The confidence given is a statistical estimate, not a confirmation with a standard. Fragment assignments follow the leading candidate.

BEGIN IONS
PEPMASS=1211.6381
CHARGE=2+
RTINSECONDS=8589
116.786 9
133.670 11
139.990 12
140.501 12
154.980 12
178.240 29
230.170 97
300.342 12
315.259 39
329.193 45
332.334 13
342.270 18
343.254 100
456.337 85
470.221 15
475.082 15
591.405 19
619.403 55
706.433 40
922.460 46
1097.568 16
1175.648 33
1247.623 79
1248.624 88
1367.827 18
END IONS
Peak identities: 329.193 = y3; 922.460 = y8; 1247.623 = y11; 343.254 = b1; 456.337 = b2; 619.403 = b3; 706.433 = b4; 1175.648 = b9; 315.259 = a1; 591.405 = a3; 470.221 = PTVGD internal; 230.170 = cleaved tag; 1248.624 = y11 13C
Putative peptide: [TMT6plex]-IIYSPTVGDPIDEYTTVPGR
Confidence: high
Also possible: nothing close
Calculated monoisotopic mass: 2421.2630 Da; Matched intensity: 81%; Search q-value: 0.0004; From protein: Collagen type XII alpha 1 chain (COL12A1, A0ABI7XGY5); Location: 2056-2075; Organism: Felis catus; Neutral mass: 2421.262 Da

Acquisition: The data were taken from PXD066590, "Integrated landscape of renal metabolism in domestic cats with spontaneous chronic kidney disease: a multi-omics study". This one is from Felis catus. Experimental condition: material: kidney cortex. The enzyme used for digestion was trypsin. The mass spectrometer was Orbitrap Fusion Lumos.